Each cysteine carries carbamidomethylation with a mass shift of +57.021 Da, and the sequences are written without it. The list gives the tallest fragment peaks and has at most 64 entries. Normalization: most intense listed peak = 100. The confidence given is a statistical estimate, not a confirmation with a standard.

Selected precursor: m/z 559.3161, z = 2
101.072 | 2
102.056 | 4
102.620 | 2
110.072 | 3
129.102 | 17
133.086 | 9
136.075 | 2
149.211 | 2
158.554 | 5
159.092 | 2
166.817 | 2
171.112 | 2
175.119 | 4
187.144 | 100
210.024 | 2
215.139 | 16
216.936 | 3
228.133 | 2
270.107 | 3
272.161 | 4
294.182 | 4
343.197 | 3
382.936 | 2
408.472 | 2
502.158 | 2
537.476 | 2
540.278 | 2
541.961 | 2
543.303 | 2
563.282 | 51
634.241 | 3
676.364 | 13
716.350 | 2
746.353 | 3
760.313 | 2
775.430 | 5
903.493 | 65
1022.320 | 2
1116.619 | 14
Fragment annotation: 294.182 y2 +FK, 563.282 y5 +PGD, 676.364 y6 +L, 775.430 y7 +V, 903.493 y9 +GA, 215.139 b2 +TI, 272.161 b3 +G, 343.197 b4 +A, 129.102 y1-H2O, 187.144 a2, 171.112 internal IG, 228.133 internal GAV, 270.107 internal PGD
First choice: TIGAVLPGDFK
Confidence: almost certain, 99%
Mods: none; Elemental formula: C52H84N12O15; Calculated mass: 1116.6179 Da; Mass error: -0.2 ppm; Matched intensity: 78%; Bond coverage: 6 of 10; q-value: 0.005; Source protein: Phenylalanine--tRNA ligase beta subunit (pheT, Q8XE32); Residues whose order the peaks leave open: T1-I2, P7-D9, F10-K11

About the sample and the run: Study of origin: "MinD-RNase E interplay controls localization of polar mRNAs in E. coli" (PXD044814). The sample analysed here came from Escherichia coli. Protein digestion was performed with trypsin. Instrument: Q Exactive Plus. Fragment m/z values are singly charged equivalents where a charge could be assigned, and as recorded otherwise.